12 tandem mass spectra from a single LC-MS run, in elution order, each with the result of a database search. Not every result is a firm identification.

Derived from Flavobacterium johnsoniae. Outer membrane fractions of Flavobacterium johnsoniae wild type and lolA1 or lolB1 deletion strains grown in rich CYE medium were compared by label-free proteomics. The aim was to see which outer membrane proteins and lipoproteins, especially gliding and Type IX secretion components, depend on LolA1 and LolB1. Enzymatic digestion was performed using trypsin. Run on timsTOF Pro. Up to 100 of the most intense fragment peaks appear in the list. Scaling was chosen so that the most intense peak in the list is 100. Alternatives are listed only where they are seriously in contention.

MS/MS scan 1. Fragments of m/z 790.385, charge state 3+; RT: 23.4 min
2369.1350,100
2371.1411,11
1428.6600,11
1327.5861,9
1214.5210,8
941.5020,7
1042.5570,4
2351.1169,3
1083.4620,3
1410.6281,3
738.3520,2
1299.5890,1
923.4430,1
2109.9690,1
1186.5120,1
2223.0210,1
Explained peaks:
738.35	b6
923.44	b8
941.50	y8
1042.56	y9
1083.46	b9
1186.51	a10
1214.52	b10
1299.59	a11
1327.59	b11
1410.63	b12-H2O
1428.66	b12
2109.97	b18
2223.02	b19
2369.14	p
Best match: SDRELHGQC[+57.0215]MITPQAQQEIK 90%

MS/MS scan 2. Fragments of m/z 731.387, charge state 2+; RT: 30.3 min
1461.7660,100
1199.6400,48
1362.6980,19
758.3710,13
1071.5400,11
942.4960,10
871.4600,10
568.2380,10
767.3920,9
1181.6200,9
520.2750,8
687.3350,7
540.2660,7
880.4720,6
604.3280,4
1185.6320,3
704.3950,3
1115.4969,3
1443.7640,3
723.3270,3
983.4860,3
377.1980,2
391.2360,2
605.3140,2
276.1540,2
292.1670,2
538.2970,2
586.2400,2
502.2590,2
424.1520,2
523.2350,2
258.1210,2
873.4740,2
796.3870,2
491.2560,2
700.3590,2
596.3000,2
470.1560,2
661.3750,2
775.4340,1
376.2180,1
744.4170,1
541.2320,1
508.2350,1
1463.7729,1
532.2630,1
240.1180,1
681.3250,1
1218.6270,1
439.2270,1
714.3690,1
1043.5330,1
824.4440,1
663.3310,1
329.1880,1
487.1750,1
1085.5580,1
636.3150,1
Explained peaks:
276.15	y2
292.17	int(YK)
377.20	y3
391.24	b3
502.26	b4-H2O
520.28	b4
523.24	y4-NH3
540.27	y4
541.23	int(FYTE)
687.34	y5
704.40	b6
758.37	y6
775.43	b7
871.46	y7
942.50	y8
1071.54	y9
1085.56	b9
1181.62	y10-H2O
1199.64	y10
1362.70	y11
1461.77	p
Best match: VYKEALAFYTEK 99%

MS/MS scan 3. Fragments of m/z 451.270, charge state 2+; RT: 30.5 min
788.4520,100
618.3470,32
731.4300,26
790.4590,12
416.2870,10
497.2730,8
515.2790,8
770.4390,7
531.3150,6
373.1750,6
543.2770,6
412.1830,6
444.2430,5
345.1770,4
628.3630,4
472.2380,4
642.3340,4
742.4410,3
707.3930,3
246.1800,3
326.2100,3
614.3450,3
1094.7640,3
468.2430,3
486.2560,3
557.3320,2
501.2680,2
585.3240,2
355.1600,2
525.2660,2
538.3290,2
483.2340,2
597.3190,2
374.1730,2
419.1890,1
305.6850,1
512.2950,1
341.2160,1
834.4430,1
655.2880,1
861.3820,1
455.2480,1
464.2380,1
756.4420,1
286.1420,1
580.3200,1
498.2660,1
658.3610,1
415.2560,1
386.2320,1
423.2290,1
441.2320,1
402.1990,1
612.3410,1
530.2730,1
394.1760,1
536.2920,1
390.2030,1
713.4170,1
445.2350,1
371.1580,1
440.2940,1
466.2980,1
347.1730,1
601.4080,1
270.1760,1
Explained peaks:
246.18	y2
286.14	int(DGI)
373.18	int(GLSD)
416.29	y4
468.24	b5-H2O
486.26	b5
515.28	a6
525.27	b6-H2O
531.32	y5
543.28	b6
618.35	y6
713.42	y7-H2O
731.43	y7
770.44	y8-H2O
788.45	y8
Best match: IGLSDGIVK 99%

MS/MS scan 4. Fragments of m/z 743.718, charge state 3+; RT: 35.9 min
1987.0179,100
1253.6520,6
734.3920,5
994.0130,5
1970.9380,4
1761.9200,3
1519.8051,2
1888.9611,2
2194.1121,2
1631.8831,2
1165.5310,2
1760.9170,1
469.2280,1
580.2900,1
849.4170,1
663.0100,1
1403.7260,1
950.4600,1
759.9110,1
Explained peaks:
469.23	b4
580.29	y11-H2O^2
663.01	y19^3
734.39	y7
759.91	y15^2
849.42	y8
950.46	y9
994.01	y19^2
1631.88	y16
1760.92	y17
1987.02	y19
Best match: EIPEELGGKVNLTDPGVNGYK 90%

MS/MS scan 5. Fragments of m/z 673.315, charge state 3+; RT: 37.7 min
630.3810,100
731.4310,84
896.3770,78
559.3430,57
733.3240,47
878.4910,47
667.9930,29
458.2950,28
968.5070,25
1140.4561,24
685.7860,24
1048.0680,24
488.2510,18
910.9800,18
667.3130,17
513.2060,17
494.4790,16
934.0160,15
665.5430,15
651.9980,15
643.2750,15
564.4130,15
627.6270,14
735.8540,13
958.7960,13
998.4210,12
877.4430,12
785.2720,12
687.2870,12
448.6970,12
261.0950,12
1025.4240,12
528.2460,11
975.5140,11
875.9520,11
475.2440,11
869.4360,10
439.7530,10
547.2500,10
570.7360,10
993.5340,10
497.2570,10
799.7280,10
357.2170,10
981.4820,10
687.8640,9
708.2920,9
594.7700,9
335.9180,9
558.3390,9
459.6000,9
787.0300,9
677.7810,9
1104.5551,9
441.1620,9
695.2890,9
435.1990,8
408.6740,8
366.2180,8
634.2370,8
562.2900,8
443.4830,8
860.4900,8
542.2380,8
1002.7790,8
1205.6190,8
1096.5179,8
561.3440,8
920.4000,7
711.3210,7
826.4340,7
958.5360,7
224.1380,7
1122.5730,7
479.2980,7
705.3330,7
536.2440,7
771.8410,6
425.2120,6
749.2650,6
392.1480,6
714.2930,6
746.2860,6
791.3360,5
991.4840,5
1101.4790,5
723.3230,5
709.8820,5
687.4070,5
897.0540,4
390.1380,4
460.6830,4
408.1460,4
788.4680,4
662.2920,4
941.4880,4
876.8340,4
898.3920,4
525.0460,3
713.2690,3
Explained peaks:
357.22	y7-H2O^2
366.22	y7^2
392.15	int(EDF)
439.75	y8^2
448.70	b8^2
458.30	y4
497.26	y9^2
513.21	b9^2
547.25	b5
559.34	y5
570.74	b10^2
630.38	y6
662.29	b6
667.31	p-H2O^3
685.79	b12-H2O^2
731.43	y7
733.32	b7
860.49	y8-H2O
878.49	y8
896.38	b8
975.51	y9-H2O
993.53	y9
1025.42	b9
1104.56	y10-H2O
1122.57	y10
1140.46	b10
Best match: KESAMDAYEDFTATPLTK 99%

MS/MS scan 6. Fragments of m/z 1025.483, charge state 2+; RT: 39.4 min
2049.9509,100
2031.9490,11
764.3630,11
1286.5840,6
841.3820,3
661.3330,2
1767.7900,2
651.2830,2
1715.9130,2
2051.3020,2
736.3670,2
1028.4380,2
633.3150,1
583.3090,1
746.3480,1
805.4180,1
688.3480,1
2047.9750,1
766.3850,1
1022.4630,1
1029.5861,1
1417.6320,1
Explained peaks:
661.33	y6
736.37	a7
746.35	b7-H2O
764.36	b7
1286.58	y12
1417.63	y13
2049.95	p
Best match: LGLGYEMPC[+57.0215]GPVDGM[+15.9949]NPVK 60%

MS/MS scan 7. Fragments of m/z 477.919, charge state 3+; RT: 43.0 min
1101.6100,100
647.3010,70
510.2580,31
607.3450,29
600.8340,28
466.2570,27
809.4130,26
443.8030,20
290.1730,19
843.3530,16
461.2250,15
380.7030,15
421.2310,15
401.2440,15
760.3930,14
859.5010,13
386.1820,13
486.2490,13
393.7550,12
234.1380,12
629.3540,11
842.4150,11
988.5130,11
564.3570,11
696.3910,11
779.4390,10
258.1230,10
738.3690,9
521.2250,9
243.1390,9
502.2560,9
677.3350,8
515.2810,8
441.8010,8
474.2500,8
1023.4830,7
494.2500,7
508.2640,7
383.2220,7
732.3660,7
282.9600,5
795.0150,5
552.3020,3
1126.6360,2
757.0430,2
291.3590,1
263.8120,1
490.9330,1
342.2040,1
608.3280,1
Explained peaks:
342.20	int(VLE)
380.70	y6^2
421.23	y7-H2O^2
486.25	y8-NH3^2
510.26	y4
600.83	y10^2
760.39	y6
988.51	y8
1101.61	y9
Best match: GSSVLEVIHSFEK 90%

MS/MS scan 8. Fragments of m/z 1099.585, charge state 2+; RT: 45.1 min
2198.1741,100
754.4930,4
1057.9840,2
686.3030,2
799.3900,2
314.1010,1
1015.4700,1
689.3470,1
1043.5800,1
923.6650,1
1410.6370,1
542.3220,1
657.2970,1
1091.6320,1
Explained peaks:
686.30	b7
754.49	y6
799.39	b8
2198.17	p
Best match: DGGIDEVLINTTTDPQLLKR 60%

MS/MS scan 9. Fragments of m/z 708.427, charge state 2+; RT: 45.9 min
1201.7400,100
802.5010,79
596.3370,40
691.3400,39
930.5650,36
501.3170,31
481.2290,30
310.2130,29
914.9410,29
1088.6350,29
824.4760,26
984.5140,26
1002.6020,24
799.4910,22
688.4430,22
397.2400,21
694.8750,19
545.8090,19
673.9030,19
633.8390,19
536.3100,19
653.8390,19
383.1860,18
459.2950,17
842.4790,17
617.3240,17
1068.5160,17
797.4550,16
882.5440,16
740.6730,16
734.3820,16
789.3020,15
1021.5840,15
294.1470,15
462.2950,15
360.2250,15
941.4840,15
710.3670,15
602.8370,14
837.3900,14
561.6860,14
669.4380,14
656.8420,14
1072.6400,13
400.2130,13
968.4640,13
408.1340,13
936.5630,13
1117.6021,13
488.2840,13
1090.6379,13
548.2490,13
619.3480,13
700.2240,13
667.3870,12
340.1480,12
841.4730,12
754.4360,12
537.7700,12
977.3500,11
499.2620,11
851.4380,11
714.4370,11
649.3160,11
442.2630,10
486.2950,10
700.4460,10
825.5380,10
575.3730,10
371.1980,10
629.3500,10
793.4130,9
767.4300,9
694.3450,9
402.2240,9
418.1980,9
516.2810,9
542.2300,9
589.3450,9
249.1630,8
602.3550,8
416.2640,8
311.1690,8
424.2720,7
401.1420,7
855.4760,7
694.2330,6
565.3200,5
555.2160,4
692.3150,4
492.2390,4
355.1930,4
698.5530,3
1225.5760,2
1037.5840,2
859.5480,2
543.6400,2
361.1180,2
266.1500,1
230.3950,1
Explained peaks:
310.21	b3-H2O
397.24	b4-H2O
462.30	y4
486.30	b5
536.31	y10-NH3^2
575.37	y5
596.34	b6-H2O
802.50	y7
841.47	b8
930.57	y8
936.56	b9-H2O
1088.64	y10
Best match: LTLSAQNILTITK 90%

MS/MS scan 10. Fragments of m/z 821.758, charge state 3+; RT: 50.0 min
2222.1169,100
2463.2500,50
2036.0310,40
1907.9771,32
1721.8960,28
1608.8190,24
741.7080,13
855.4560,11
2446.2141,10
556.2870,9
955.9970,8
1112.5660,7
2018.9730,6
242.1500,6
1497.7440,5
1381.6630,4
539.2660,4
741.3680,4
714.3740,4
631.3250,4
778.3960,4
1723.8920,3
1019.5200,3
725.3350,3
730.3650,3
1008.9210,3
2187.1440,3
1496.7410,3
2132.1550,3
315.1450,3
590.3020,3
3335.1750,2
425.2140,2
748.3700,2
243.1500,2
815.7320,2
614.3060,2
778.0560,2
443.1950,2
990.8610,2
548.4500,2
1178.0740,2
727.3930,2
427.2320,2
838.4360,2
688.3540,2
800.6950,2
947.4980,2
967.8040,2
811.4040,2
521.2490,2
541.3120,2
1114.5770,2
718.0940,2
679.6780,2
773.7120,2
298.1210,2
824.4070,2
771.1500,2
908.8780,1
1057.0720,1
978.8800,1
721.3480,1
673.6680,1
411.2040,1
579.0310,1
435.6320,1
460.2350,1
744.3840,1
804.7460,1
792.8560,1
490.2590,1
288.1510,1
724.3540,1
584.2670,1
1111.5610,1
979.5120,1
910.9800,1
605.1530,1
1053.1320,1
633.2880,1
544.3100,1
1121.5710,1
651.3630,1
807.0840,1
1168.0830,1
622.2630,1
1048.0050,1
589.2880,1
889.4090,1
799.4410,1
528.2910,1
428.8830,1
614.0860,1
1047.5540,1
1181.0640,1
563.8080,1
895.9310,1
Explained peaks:
242.15	b2
315.15	int(QW)
411.20	b3-NH3
460.24	y4
490.26	y8^2
528.29	a4
539.27	b4-NH3
541.31	int(QWLL)
556.29	b4
589.29	y5
614.31	int(WQWL)
688.35	y6
724.35	b5-H2O
725.34	b5-NH3
748.37	y13^2
838.44	b6-NH3
855.46	b6
979.51	y8
1111.56	y18^2
1608.82	y14
1721.90	y15
1907.98	y16
2036.03	y17
2222.12	y18
2463.25	p
Best match: LQWQWLLNSDTVYKVESPEK 99%

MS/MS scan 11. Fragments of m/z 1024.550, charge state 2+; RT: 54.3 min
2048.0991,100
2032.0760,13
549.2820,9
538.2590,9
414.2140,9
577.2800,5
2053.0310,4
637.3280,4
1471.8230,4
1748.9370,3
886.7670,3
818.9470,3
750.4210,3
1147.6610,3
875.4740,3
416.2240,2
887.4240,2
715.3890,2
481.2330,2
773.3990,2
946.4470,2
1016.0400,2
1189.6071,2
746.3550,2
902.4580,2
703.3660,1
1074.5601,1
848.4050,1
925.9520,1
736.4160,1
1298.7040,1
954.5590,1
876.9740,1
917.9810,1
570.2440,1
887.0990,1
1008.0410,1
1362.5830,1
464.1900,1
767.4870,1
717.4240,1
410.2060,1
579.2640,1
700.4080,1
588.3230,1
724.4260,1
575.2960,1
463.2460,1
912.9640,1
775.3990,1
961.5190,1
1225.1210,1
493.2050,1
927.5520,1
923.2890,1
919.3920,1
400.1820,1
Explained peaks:
414.21	b3
481.23	y4
538.26	y5
549.28	a4
577.28	b4
637.33	y6
736.42	y14^2
750.42	y7
773.40	b6
1016.04	p-NH3^2
1147.66	y11
1298.70	b11
1471.82	y14
1748.94	y16
2048.10	p
Best match: WLNYPVQGLQVLVGGNYK 99%

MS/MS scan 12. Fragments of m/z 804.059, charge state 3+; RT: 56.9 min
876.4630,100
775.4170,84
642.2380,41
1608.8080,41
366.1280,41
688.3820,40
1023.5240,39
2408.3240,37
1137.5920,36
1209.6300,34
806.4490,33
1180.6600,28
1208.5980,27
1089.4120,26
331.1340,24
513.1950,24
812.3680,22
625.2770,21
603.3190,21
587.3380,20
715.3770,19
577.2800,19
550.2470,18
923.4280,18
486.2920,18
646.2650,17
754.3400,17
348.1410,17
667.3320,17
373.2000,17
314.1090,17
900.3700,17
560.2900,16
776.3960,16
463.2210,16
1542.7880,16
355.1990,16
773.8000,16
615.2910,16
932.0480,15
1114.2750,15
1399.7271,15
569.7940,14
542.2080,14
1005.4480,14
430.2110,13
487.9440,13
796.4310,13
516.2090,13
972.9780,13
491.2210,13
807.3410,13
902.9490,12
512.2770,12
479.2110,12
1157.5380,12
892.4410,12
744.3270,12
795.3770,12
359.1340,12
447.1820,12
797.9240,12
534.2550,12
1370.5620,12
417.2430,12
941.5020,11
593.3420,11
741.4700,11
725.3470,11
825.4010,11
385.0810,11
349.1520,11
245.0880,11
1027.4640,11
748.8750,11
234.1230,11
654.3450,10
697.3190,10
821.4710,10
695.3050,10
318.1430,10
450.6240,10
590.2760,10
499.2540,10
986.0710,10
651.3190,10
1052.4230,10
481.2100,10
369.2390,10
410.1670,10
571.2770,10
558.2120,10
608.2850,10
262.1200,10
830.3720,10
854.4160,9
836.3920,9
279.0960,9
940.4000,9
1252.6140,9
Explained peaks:
234.12	a2
245.09	b2-NH3
262.12	b2
331.13	b3-H2O
349.15	b3
355.20	y3-H2O
366.13	int(SYD)
430.21	b4-H2O
463.22	int(FSVE)
479.21	int(SYDL)
486.29	y4
512.28	y9^2
513.20	int(FSYD)
560.29	y10-H2O^2
587.34	y5
688.38	y6
775.42	y7
876.46	y8
972.98	y17-H2O^2
1023.52	y9
1137.59	y10
1208.60	y11
Best match: NFSVEFSYDLANFTSTTLEPK 80% / NFSVEFSYDLANFTSTTIEPK 15%
These differ only by I and L, which have the same mass.